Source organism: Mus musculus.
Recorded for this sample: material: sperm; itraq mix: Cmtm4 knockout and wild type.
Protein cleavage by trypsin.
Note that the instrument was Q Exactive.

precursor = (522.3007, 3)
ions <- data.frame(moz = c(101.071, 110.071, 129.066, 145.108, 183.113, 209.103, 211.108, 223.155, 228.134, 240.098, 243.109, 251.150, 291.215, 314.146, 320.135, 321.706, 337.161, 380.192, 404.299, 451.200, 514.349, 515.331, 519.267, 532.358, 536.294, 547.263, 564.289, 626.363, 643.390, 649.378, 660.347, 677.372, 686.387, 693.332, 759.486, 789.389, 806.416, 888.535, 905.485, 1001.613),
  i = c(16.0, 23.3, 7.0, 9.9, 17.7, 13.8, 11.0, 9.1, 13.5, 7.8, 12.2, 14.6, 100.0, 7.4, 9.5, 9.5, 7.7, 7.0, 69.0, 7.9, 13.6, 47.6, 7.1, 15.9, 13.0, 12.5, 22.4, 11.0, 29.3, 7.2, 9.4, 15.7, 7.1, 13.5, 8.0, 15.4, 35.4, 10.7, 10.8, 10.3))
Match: LNQAHLEVQQLK[iTRAQ4plex]
Est. probability: 99%
Calculated mass: 1563.8855 Da; Precursor error: -3.3 ppm; Bonds covered: 8 of 11; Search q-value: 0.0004; Source protein: Outer dense fiber protein 2 (Odf2, A3KGV1); Position in protein: 522-533; Taxon: Mus musculus; Residues the ladder does not order: L1-N2, Q3-H5
Fragment matches: 101.07: immonium Q; 110.07: immonium H; 145.11: tag ion; 209.10: int AH; 211.11: b2-NH3; 223.16: int HL-CO; 228.13: b2; 243.11: int NQ; 251.15: int HL; 291.22: y1; 314.15: int NQA; 337.16: int QAH; 380.19: int HLE; 404.30: y2; 514.35: y3-H2O; 515.33: y3-NH3; 532.36: y3; 536.29: a5; 547.26: b5-NH3; 564.29: b5; 643.39: y4-NH3; 649.38: a6; 660.35: b6-NH3; 677.37: b6; 759.49: y5; 789.39: b7-NH3; 806.42: b7; 888.54: y6; 905.49: b8; 1001.61: y7